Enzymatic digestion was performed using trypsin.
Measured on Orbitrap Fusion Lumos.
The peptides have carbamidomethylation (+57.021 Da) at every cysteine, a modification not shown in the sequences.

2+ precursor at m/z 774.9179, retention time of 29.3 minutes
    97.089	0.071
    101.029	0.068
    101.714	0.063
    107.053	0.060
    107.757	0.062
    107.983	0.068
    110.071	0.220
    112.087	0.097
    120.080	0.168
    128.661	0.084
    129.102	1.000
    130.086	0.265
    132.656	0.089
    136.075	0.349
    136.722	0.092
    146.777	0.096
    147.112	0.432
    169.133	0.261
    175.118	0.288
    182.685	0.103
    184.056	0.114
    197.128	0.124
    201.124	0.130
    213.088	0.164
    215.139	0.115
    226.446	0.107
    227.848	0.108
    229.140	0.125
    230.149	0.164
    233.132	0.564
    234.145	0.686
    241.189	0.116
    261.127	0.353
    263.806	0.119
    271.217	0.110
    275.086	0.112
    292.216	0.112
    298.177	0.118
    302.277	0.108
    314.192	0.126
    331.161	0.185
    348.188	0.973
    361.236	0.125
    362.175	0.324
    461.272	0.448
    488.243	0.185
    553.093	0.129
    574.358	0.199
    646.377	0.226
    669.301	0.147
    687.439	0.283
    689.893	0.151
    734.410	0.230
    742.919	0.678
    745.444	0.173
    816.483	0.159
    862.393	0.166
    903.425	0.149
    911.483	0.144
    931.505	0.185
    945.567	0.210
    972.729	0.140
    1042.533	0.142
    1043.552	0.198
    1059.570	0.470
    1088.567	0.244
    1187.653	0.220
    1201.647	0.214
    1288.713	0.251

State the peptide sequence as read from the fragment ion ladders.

Since the precursor at m/z 774.9179 has charge 2+, its neutral mass is 1547.821 Da.

We read the y series from the C-terminus, starting from water plus a proton (19.018):
y1 147.112: +128.094 = K
y2 234.145: +87.033 = S
y3 348.188: +114.043 = N
y4 461.272: +113.084 = L/I
y5 574.358: +113.086 = L/I
y6 687.439: +113.081 = L/I
y7 816.483: +129.044 = E
y8 931.505: +115.022 = D
y9 1059.570: +128.065 = Q
y10 1187.653: +128.083 = K
y11 1288.713: +101.060 = T
Interval from the last y ion to the full peptide (MH+): 260.12 = possibly L/I + M(+15.99), or P + Y (order not shown)

b ions, from the N-terminus, starting at a proton (1.007):
b2 261.127: +260.120 = possibly L/I + M(+15.99), or P + Y (order not shown)
b3 362.175: +101.048 = T
b? 862.393: +500.218 = residues left unassigned
b? 1088.567: +226.174 = maybe L/I + L/I
b? 1201.647: +113.080 = L/I
Final b -> MH+ less water: 329.17 = residues left unassigned

These steps get as far as {260.120}TKQDELLLNSK, leaving the gaps open. L is written for L/I.

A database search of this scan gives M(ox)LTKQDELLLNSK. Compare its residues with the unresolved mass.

The gap of 260.120 is M(ox)L, calculated 260.119.
The peptide's calculated mass is 1547.823 Da.

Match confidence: 99%
Peaks accounted for:
129.102 y1-H2O
348.188 y3
234.145 y2
742.919 prec-CH4SO++
233.132 a2
1059.570 y9
461.272 y4
147.112 y1
261.127 b2
362.175 b3
687.439 y6
130.086 y1-NH3
1288.713 y11
1088.567 b9
1187.653 y10
1201.647 b10
574.358 y5
931.505 y8
331.161 y3-NH3
488.243 b8++
862.393 b7
230.149 int TK
816.483 y7
911.483 b8-CH4SO
1042.533 y9-NH3
197.128 b2-CH4SO
298.177 b3-CH4SO
215.139 int LT